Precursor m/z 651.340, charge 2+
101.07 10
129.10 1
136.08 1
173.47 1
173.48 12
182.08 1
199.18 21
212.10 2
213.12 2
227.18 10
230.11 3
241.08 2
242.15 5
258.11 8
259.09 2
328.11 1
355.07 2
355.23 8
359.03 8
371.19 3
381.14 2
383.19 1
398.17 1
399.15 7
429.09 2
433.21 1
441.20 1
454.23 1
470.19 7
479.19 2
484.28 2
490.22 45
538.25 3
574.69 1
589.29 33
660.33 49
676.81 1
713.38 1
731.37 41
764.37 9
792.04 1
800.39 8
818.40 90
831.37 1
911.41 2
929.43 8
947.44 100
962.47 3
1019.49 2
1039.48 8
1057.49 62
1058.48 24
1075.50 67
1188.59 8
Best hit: LLQESAAVGREE
Assignment confidence: 0.99
Mods: none; Molecular formula: C54H92N16O21; Theoretical neutral mass: 1300.6623 Da; Explained intensity: 88%; Backbone bonds with an ion: 9 of 11; Source protein: Syntaxin-10 (STX10, O60499); Residues: 31-42; Organism: Homo sapiens; Measured neutral mass: 1300.665 Da
Annotation: y9+ 947.44, y8+ 818.40, y10+ 1075.50, y10-H2O+ 1057.49, y6+ 660.33, y4+ 490.22, y7+ 731.37, y5+ 589.29, y10-NH3+ 1058.48, a2+ 199.18, Imm-Q 101.07, b2+ 227.18, y9-H2O+ 929.43, b3+ 355.23, y11+ 1188.59, int(QE) 258.11, y8-H2O+ 800.39, int(LQ) 242.15, int(SAA) 230.11, int(LQE) 371.19, y10++ 538.25, y2-H2O+ 259.09, int(SAA-H2O) 212.10, b4+ 484.28, b7+ 713.38, y3+ 433.21

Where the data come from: The sample was obtained from Homo sapiens. The sample: material: B lymphoblastoid cells (EBV-transformed), HLA-DQ8 immunopurified peptides; extract: anti-HLA-DQ immunoaffinity, acid elution. The peptides went into the measurement without being digested by a protease. Which instrument? Orbitrap Fusion.